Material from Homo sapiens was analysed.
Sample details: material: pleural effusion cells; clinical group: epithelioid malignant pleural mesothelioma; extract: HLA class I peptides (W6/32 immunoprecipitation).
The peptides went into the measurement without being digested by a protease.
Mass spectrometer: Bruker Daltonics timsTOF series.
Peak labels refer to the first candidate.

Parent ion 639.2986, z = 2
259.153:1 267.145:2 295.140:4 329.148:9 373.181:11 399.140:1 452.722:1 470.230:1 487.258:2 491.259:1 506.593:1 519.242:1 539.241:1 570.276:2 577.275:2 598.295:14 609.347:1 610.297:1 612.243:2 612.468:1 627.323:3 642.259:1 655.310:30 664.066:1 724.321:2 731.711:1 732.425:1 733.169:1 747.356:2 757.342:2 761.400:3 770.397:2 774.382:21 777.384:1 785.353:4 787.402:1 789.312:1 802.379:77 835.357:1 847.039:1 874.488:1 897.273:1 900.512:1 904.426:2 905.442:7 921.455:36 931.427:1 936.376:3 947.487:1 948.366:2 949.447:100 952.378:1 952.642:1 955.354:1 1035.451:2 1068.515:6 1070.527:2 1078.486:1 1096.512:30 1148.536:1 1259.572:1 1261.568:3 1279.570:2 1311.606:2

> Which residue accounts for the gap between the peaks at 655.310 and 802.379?
Here the gap is 147.069, a match for phenylalanine (F) with its residue mass of 147.068.

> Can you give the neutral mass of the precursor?
The m/z less the proton mass (1.00728), all multiplied by 2, is 1276.583 Da.

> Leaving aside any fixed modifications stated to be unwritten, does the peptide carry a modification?
Modifications to report: none.

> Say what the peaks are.
y2 at 329.148; b3 at 373.181; b4 at 470.230; b5 at 598.295; b6 at 655.310; b7 at 802.379; b8 at 949.447; b9 at 1096.512; b7-NH3 at 785.353; b8-H2O at 931.427; a6 at 627.323; a7 at 774.382; a8 at 921.455; a9 at 1068.515; int FF-CO at 267.145; int FF at 295.140; int PQGFF at 577.275

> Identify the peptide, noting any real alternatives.
RTDPQGFFFY, probability 0.99

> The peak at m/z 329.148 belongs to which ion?
m/z 329.148 is identified as y2, representing the last 2 residues (FY), charge 1+.

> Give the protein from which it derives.
1-phosphatidylinositol 4,5-bisphosphate phosphodiesterase beta-1 (PLCB1, Q9NQ66), residues 44 to 53.

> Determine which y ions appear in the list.
y2.

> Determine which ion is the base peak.
m/z 949.447 is identified as b8, representing the first 8 residues (RTDPQGFF), charge 1+.